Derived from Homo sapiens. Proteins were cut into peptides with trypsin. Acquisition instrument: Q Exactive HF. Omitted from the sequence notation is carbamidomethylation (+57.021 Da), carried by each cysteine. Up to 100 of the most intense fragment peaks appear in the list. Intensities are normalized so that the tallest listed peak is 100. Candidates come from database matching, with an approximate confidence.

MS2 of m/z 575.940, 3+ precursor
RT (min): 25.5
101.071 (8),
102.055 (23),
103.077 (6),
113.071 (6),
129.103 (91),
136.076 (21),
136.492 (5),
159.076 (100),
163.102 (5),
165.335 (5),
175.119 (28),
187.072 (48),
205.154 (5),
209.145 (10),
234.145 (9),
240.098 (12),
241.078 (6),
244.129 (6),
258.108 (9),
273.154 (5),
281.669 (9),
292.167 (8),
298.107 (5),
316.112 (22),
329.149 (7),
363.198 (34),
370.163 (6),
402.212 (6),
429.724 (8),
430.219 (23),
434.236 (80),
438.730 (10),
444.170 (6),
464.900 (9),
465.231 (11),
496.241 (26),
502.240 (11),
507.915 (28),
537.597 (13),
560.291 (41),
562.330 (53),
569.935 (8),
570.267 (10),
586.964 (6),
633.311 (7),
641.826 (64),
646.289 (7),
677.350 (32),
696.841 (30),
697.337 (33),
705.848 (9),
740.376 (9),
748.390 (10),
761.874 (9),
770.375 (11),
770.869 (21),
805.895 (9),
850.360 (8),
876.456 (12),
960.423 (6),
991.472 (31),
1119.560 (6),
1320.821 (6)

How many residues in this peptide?
Its length is 15 residues.

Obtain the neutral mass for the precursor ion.
1724.798 Da, which is the difference m/z − 1.00728 multiplied by 3.

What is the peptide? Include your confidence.
N[+0.9840]AEQYKDQADKASTR
Probability correct: 99%
Other candidates: none

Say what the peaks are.
immonium Q 101.071 | immonium E 102.055 | immonium Y 136.076 | a2 159.076 | y1 175.119 | b2 187.072 | internal-EQ-H2O 240.098 | internal-KD 244.129 | internal-EQ 258.108 | y5-NH3^2+ 273.154 | y5^2+ 281.669 | internal-YK 292.167 | b3-H2O 298.107 | b3 316.112 | y3 363.198 | y8-H2O^2+ 429.724 | y8-NH3^2+ 430.219 | y4 434.236 | y8^2+ 438.730 | b4 444.170 | y9^2+ 496.241 | y14^3+ 537.597 | y10^2+ 560.291 | y5 562.330 | precursor-H2O^3+ 569.935 | precursor-NH3^3+ 570.267 | y11-NH3^2+ 633.311 | y11^2+ 641.826 | y6 677.350 | y12-H2O^2+ 696.841 | y12-NH3^2+ 697.337 | y12^2+ 705.848 | y7 748.390 | y13-NH3^2+ 761.874 | y13^2+ 770.375 | y14^2+ 805.895 | b7 850.360 | y8 876.456 | b8-H2O 960.423 | y9 991.472 | y10 1119.560